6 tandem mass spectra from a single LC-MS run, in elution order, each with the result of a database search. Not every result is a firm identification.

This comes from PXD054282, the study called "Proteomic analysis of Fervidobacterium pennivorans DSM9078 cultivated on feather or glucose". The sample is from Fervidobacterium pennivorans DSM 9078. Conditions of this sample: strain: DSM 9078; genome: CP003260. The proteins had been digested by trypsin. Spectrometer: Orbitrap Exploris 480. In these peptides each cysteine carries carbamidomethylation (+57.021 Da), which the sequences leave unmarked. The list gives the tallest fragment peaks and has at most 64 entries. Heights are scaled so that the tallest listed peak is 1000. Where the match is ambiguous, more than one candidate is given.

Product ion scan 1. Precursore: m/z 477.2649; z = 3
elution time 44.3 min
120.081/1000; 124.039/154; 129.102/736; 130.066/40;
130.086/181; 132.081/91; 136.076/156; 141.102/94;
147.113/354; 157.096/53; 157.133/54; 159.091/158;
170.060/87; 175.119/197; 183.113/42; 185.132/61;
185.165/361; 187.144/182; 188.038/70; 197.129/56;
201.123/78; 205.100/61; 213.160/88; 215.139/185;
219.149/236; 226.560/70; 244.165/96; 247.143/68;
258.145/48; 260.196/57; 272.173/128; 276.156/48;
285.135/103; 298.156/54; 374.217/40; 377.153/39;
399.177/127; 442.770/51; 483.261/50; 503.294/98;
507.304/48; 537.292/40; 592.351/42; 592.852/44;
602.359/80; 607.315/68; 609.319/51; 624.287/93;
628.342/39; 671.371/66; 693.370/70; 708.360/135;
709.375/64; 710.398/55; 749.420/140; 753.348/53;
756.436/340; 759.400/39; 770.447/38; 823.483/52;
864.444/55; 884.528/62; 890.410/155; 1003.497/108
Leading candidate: VITLIHRQESFS [50%]
Fragment annotation:
120.081/1000 = Imm-F; 124.039/154 = unknown; 129.102/736 = unknown; 130.066/40 = unknown;
130.086/181 = unknown; 132.081/91 = unknown; 136.076/156 = unknown; 141.102/94 = unknown;
147.113/354 = unknown; 157.096/53 = unknown; 157.133/54 = unknown; 159.091/158 = unknown;
170.060/87 = unknown; 175.119/197 = unknown; 183.113/42 = unknown; 185.132/61 = unknown;
185.165/361 = a2+; 187.144/182 = unknown; 188.038/70 = unknown; 197.129/56 = unknown;
201.123/78 = unknown; 205.100/61 = unknown; 213.160/88 = b2+; 215.139/185 = unknown;
219.149/236 = unknown; 226.560/70 = unknown; 244.165/96 = unknown; 247.143/68 = unknown;
258.145/48 = unknown; 260.196/57 = unknown; 272.173/128 = unknown; 276.156/48 = unknown;
285.135/103 = unknown; 298.156/54 = unknown; 374.217/40 = unknown; 377.153/39 = unknown;
399.177/127 = unknown; 442.770/51 = unknown; 483.261/50 = unknown; 503.294/98 = unknown;
507.304/48 = unknown; 537.292/40 = unknown; 592.351/42 = unknown; 592.852/44 = unknown;
602.359/80 = unknown; 607.315/68 = unknown; 609.319/51 = y10++; 624.287/93 = unknown;
628.342/39 = unknown; 671.371/66 = unknown; 693.370/70 = unknown; 708.360/135 = unknown;
709.375/64 = unknown; 710.398/55 = unknown; 749.420/140 = unknown; 753.348/53 = y6+;
756.436/340 = unknown; 759.400/39 = unknown; 770.447/38 = unknown; 823.483/52 = unknown;
864.444/55 = unknown; 884.528/62 = unknown; 890.410/155 = y7+; 1003.497/108 = y8+

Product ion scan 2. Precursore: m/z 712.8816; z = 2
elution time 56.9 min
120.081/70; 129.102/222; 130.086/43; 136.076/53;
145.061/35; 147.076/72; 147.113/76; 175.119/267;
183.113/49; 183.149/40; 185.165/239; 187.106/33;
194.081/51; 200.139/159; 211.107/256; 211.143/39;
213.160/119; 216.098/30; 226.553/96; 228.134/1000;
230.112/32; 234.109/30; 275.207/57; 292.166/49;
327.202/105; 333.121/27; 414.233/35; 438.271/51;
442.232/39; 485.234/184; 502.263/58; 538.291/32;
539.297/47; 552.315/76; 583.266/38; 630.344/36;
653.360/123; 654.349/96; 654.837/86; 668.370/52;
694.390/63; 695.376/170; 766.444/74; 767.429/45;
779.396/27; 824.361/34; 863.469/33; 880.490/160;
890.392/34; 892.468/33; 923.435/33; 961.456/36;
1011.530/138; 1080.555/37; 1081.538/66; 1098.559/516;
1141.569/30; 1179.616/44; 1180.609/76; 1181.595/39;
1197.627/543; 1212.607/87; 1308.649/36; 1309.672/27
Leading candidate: VQVSMNLTNYKK [99%]
Fragment annotation:
120.081/70 = unknown; 129.102/222 = y1-H2O+; 130.086/43 = y1-NH3+; 136.076/53 = Imm-Y;
145.061/35 = unknown; 147.076/72 = unknown; 147.113/76 = y1+; 175.119/267 = unknown;
183.113/49 = unknown; 183.149/40 = unknown; 185.165/239 = unknown; 187.106/33 = internal VS;
194.081/51 = unknown; 200.139/159 = a2+; 211.107/256 = b2-NH3+; 211.143/39 = unknown;
213.160/119 = unknown; 216.098/30 = internal TN; 226.553/96 = unknown; 228.134/1000 = b2+;
230.112/32 = unknown; 234.109/30 = unknown; 275.207/57 = y2+; 292.166/49 = internal YK;
327.202/105 = b3+; 333.121/27 = internal SMN; 414.233/35 = b4+; 438.271/51 = y3+;
442.232/39 = unknown; 485.234/184 = unknown; 502.263/58 = unknown; 538.291/32 = unknown;
539.297/47 = unknown; 552.315/76 = y4+; 583.266/38 = unknown; 630.344/36 = unknown;
653.360/123 = y5+; 654.349/96 = unknown; 654.837/86 = y11-NH3++; 668.370/52 = unknown;
694.390/63 = unknown; 695.376/170 = unknown; 766.444/74 = y6+; 767.429/45 = unknown;
779.396/27 = unknown; 824.361/34 = unknown; 863.469/33 = unknown; 880.490/160 = y7+;
890.392/34 = unknown; 892.468/33 = unknown; 923.435/33 = unknown; 961.456/36 = unknown;
1011.530/138 = y8+; 1080.555/37 = y9-H2O+; 1081.538/66 = y9-NH3+; 1098.559/516 = y9+;
1141.569/30 = unknown; 1179.616/44 = y10-H2O+; 1180.609/76 = y10-NH3+; 1181.595/39 = unknown;
1197.627/543 = y10+; 1212.607/87 = unknown; 1308.649/36 = y11-NH3+; 1309.672/27 = unknown

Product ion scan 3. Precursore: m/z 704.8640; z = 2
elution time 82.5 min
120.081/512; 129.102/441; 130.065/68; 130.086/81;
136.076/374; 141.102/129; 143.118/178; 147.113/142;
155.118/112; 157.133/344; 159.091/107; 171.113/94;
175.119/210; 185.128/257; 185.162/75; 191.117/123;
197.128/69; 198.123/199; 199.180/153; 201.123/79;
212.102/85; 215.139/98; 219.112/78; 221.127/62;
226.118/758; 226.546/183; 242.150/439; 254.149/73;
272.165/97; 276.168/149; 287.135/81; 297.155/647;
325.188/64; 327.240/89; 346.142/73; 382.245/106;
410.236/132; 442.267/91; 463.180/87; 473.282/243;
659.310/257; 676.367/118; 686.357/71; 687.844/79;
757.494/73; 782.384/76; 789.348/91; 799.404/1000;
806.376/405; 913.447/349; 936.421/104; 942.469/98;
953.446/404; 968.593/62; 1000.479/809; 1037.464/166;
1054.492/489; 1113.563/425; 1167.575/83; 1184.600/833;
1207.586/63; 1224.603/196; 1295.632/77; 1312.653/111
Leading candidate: ALGLTFFSERPGN [99%]
Fragment annotation:
120.081/512 = Imm-F; 129.102/441 = unknown; 130.065/68 = unknown; 130.086/81 = unknown;
136.076/374 = unknown; 141.102/129 = unknown; 143.118/178 = unknown; 147.113/142 = unknown;
155.118/112 = unknown; 157.133/344 = a2+; 159.091/107 = unknown; 171.113/94 = unknown;
175.119/210 = unknown; 185.128/257 = b2+; 185.162/75 = unknown; 191.117/123 = unknown;
197.128/69 = unknown; 198.123/199 = unknown; 199.180/153 = unknown; 201.123/79 = unknown;
212.102/85 = unknown; 215.139/98 = unknown; 219.112/78 = unknown; 221.127/62 = unknown;
226.118/758 = unknown; 226.546/183 = unknown; 242.150/439 = b3+; 254.149/73 = unknown;
272.165/97 = unknown; 276.168/149 = unknown; 287.135/81 = y3+; 297.155/647 = unknown;
325.188/64 = unknown; 327.240/89 = unknown; 346.142/73 = unknown; 382.245/106 = unknown;
410.236/132 = unknown; 442.267/91 = unknown; 463.180/87 = unknown; 473.282/243 = unknown;
659.310/257 = y6+; 676.367/118 = unknown; 686.357/71 = unknown; 687.844/79 = unknown;
757.494/73 = unknown; 782.384/76 = unknown; 789.348/91 = y7-NH3+; 799.404/1000 = unknown;
806.376/405 = y7+; 913.447/349 = unknown; 936.421/104 = y8-NH3+; 942.469/98 = unknown;
953.446/404 = y8+; 968.593/62 = unknown; 1000.479/809 = unknown; 1037.464/166 = y9-NH3+;
1054.492/489 = y9+; 1113.563/425 = unknown; 1167.575/83 = y10+; 1184.600/833 = unknown;
1207.586/63 = unknown; 1224.603/196 = y11+; 1295.632/77 = unknown; 1312.653/111 = unknown

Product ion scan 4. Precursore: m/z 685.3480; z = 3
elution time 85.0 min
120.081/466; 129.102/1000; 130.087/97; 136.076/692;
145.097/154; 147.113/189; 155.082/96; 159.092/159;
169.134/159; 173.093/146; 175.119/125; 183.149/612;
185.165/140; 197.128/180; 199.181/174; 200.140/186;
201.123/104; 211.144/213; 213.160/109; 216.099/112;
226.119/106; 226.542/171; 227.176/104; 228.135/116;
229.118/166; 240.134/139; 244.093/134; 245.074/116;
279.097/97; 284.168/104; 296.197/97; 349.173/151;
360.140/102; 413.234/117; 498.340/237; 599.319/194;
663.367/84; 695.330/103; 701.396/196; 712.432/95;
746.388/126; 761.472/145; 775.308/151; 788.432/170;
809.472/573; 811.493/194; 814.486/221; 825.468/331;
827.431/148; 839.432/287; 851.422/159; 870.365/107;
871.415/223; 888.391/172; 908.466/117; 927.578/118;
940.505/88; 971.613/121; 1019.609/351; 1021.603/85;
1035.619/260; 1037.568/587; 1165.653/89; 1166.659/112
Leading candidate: ATNETEELM[Oxidation]PLPIMLAHK [70%]; else ATNETEELMPLPIM[Oxidation]LAHK [15%]
Same sequence; the site is what is uncertain.
Fragment annotation for the leading candidate:
120.081/466 = unknown; 129.102/1000 = y1-H2O+; 130.087/97 = y1-NH3+; 136.076/692 = unknown;
145.097/154 = a2+; 147.113/189 = y1+; 155.082/96 = b2-H2O+; 159.092/159 = unknown;
169.134/159 = unknown; 173.093/146 = b2+; 175.119/125 = unknown; 183.149/612 = unknown;
185.165/140 = unknown; 197.128/180 = unknown; 199.181/174 = unknown; 200.140/186 = unknown;
201.123/104 = unknown; 211.144/213 = unknown; 213.160/109 = unknown; 216.099/112 = unknown;
226.119/106 = unknown; 226.542/171 = unknown; 227.176/104 = unknown; 228.135/116 = unknown;
229.118/166 = unknown; 240.134/139 = unknown; 244.093/134 = unknown; 245.074/116 = unknown;
279.097/97 = unknown; 284.168/104 = y2+; 296.197/97 = unknown; 349.173/151 = unknown;
360.140/102 = unknown; 413.234/117 = unknown; 498.340/237 = unknown; 599.319/194 = unknown;
663.367/84 = unknown; 695.330/103 = unknown; 701.396/196 = unknown; 712.432/95 = unknown;
746.388/126 = unknown; 761.472/145 = unknown; 775.308/151 = b7+; 788.432/170 = unknown;
809.472/573 = y7+; 811.493/194 = unknown; 814.486/221 = unknown; 825.468/331 = unknown;
827.431/148 = unknown; 839.432/287 = unknown; 851.422/159 = unknown; 870.365/107 = unknown;
871.415/223 = unknown; 888.391/172 = b8+; 908.466/117 = unknown; 927.578/118 = unknown;
940.505/88 = unknown; 971.613/121 = unknown; 1019.609/351 = y9+; 1021.603/85 = unknown;
1035.619/260 = unknown; 1037.568/587 = unknown; 1165.653/89 = unknown; 1166.659/112 = y10+

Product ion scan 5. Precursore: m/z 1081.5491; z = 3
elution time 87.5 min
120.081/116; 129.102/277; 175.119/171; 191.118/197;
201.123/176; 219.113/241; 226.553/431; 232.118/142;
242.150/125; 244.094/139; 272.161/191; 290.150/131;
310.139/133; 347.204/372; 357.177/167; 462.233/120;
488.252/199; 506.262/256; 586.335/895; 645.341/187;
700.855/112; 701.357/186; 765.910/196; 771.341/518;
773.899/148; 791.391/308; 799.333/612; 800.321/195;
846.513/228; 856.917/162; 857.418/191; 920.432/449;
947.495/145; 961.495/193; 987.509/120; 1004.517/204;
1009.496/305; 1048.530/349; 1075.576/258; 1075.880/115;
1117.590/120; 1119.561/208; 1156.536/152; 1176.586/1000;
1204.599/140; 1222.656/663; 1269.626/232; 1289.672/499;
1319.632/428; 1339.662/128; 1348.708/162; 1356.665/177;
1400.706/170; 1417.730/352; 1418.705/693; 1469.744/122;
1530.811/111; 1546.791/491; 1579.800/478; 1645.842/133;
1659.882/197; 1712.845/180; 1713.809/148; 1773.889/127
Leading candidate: AFAEEGGHPIFLSIQDIQLGAKESIEDTAR [99%]
Fragment annotation:
120.081/116 = Imm-F; 129.102/277 = unknown; 175.119/171 = y1+; 191.118/197 = a2+;
201.123/176 = internal LS; 219.113/241 = b2+; 226.553/431 = unknown; 232.118/142 = unknown;
242.150/125 = internal IQ; 244.094/139 = internal QD; 272.161/191 = unknown; 290.150/131 = b3+;
310.139/133 = unknown; 347.204/372 = y3+; 357.177/167 = internal IQD; 462.233/120 = y4+;
488.252/199 = unknown; 506.262/256 = unknown; 586.335/895 = unknown; 645.341/187 = y12++;
700.855/112 = y13-NH3++; 701.357/186 = y13-NH3++ isotope; 765.910/196 = y14++; 771.341/518 = a8+;
773.899/148 = unknown; 791.391/308 = y7+; 799.333/612 = b8+; 800.321/195 = unknown;
846.513/228 = unknown; 856.917/162 = b16++; 857.418/191 = b16++ isotope; 920.432/449 = y8+;
947.495/145 = unknown; 961.495/193 = unknown; 987.509/120 = y18++; 1004.517/204 = unknown;
1009.496/305 = unknown; 1048.530/349 = y9+; 1075.576/258 = unknown; 1075.880/115 = parent-NH3+++;
1117.590/120 = y20++; 1119.561/208 = y10+; 1156.536/152 = b11+; 1176.586/1000 = y11+;
1204.599/140 = unknown; 1222.656/663 = y22++; 1269.626/232 = b12+; 1289.672/499 = y12+;
1319.632/428 = unknown; 1339.662/128 = unknown; 1348.708/162 = unknown; 1356.665/177 = b13+;
1400.706/170 = y13-NH3+; 1417.730/352 = y13+; 1418.705/693 = unknown; 1469.744/122 = b14+;
1530.811/111 = y14+; 1546.791/491 = unknown; 1579.800/478 = b15-H2O+; 1645.842/133 = y15+;
1659.882/197 = unknown; 1712.845/180 = unknown; 1713.809/148 = unknown; 1773.889/127 = y16+

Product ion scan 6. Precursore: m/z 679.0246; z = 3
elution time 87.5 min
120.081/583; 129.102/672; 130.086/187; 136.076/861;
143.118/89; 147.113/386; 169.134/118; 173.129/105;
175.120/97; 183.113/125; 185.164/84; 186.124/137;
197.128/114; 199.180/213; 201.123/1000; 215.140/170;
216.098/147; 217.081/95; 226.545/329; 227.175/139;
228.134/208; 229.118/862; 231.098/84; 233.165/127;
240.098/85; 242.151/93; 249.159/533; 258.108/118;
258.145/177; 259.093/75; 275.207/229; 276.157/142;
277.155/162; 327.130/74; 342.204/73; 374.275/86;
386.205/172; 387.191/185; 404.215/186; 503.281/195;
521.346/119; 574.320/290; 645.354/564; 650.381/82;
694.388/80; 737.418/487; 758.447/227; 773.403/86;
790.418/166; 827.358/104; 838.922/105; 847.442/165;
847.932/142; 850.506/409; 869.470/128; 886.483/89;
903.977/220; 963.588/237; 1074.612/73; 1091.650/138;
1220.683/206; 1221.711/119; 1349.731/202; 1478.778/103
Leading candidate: VELNTEEEQLLSEFVKK [99%]
Fragment annotation:
120.081/583 = Imm-F; 129.102/672 = y1-H2O+; 130.086/187 = y1-NH3+; 136.076/861 = unknown;
143.118/89 = unknown; 147.113/386 = y1+; 169.134/118 = unknown; 173.129/105 = unknown;
175.120/97 = unknown; 183.113/125 = unknown; 185.164/84 = unknown; 186.124/137 = unknown;
197.128/114 = unknown; 199.180/213 = internal LL-CO; 201.123/1000 = a2+; 215.140/170 = unknown;
216.098/147 = internal NT; 217.081/95 = internal SE; 226.545/329 = unknown; 227.175/139 = internal LL;
228.134/208 = internal LN; 229.118/862 = b2+; 231.098/84 = internal TE; 233.165/127 = unknown;
240.098/85 = internal EQ-H2O; 242.151/93 = internal QL; 249.159/533 = unknown; 258.108/118 = internal EQ;
258.145/177 = unknown; 259.093/75 = internal EE; 275.207/229 = y2+; 276.157/142 = unknown;
277.155/162 = unknown; 327.130/74 = unknown; 342.204/73 = b3+; 374.275/86 = y3+;
386.205/172 = unknown; 387.191/185 = unknown; 404.215/186 = unknown; 503.281/195 = unknown;
521.346/119 = y4+; 574.320/290 = unknown; 645.354/564 = unknown; 650.381/82 = y5+;
694.388/80 = unknown; 737.418/487 = y6+; 758.447/227 = unknown; 773.403/86 = unknown;
790.418/166 = y13++; 827.358/104 = unknown; 838.922/105 = y14-NH3++; 847.442/165 = y14++;
847.932/142 = unknown; 850.506/409 = y7+; 869.470/128 = unknown; 886.483/89 = unknown;
903.977/220 = y15++; 963.588/237 = y8+; 1074.612/73 = y9-NH3+; 1091.650/138 = y9+;
1220.683/206 = y10+; 1221.711/119 = unknown; 1349.731/202 = y11+; 1478.778/103 = y12+